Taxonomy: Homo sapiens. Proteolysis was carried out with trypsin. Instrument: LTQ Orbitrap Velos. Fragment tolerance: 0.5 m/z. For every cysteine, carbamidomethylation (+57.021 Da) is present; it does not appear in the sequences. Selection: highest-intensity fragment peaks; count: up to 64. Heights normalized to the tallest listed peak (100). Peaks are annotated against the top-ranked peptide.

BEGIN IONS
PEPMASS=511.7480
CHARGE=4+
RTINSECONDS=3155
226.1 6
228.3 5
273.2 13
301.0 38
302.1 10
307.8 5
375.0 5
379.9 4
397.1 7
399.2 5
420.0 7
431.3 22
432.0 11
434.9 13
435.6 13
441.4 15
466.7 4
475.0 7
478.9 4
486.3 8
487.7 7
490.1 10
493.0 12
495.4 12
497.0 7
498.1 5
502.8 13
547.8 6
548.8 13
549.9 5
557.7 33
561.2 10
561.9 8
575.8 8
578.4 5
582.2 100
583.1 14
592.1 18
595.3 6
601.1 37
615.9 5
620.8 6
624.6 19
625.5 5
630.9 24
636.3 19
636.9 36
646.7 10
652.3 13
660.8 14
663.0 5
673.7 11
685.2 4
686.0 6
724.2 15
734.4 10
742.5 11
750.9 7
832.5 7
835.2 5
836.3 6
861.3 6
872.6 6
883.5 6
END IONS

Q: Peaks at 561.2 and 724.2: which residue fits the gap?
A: The gap equals 163.0 and corresponds to tyrosine (Y), which has a residue mass of 163.1.

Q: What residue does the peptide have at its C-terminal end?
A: K, that is, lysine.

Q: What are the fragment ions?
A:
mz,ion
561.2,y4
724.2,y5
431.3,y6²⁺
624.6,y9²⁺
872.6,y14²⁺
582.2,y14³⁺
301.0,b2
548.8,b9²⁺
592.1,b10²⁺
660.8,b11²⁺
742.5,b12²⁺
495.4,b12³⁺
557.7,b13³⁺
601.1,b14³⁺
226.1,y2-H2O
273.2,a2

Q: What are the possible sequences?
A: HYPGRADWLSHYWMPK
Probability correct: 99%

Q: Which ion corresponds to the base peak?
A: The peak at m/z 582.2 comes from y14³⁺, that is, the last 14 residues (PGRADWLSHYWMPK), charge 3+.

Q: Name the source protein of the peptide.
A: Asparagine synthetase [glutamine-hydrolyzing] (ASNS, P08243), residues 525 to 540.

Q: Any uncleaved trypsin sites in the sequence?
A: Yes, 1: after R5.